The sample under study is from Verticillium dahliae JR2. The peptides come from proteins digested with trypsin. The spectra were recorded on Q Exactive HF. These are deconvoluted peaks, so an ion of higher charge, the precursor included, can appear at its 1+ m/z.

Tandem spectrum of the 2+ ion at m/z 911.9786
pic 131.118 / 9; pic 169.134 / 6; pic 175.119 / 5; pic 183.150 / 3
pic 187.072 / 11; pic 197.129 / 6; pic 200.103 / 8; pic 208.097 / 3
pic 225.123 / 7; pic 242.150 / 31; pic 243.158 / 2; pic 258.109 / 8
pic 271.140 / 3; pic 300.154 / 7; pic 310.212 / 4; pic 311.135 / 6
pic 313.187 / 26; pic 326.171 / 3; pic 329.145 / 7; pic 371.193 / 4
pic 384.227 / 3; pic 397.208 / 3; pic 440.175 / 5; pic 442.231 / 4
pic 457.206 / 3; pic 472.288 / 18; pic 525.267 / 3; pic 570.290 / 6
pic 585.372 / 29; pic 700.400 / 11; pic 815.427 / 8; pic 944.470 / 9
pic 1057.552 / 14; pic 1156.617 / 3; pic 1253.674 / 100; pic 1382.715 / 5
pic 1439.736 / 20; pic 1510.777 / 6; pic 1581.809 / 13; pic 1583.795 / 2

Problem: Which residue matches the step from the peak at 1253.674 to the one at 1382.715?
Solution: The gap equals 129.041 and corresponds to glutamate (E), which has a residue mass of 129.043.

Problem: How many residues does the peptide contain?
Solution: Its length is 17 residues.

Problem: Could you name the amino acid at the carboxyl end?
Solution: R (arginine).

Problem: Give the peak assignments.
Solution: 169.134 -> internal PV-CO, 175.119 -> y1+, 187.072 -> internal GE, 197.129 -> internal PV, 200.103 -> internal QA, 225.123 -> b2-NH3+, 242.150 -> b2+, 258.109 -> internal AGE, 271.140 -> internal QAA, 310.212 -> internal PVL, 313.187 -> b3+, 326.171 -> internal EPV, 329.145 -> internal AAGE, 384.227 -> b4+, 472.288 -> y4+, 570.290 -> b6+, 585.372 -> y5+, 700.400 -> y6+, 815.427 -> y7+, 944.470 -> y8+, 1057.552 -> y9+, 1156.617 -> y10+, 1253.674 -> y11+, 1382.715 -> y12+, 1439.736 -> y13+, 1510.777 -> y14+, 1581.809 -> y15+

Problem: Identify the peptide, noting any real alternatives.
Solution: LQAAGEPVLEDDLPSLR, 99%

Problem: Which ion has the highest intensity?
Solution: The ion y11+ accounts for m/z 1253.674: the last 11 residues (PVLEDDLPSLR), charge 1+.

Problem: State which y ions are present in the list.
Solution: y1, y4, y5, y6, y7, y8, y9, y10, y11, y12, y13, y14 and y15.

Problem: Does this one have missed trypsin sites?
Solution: No missed sites.

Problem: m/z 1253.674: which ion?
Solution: That's y11+ at m/z 1253.674, in other words the last 11 residues (PVLEDDLPSLR), charge 1+.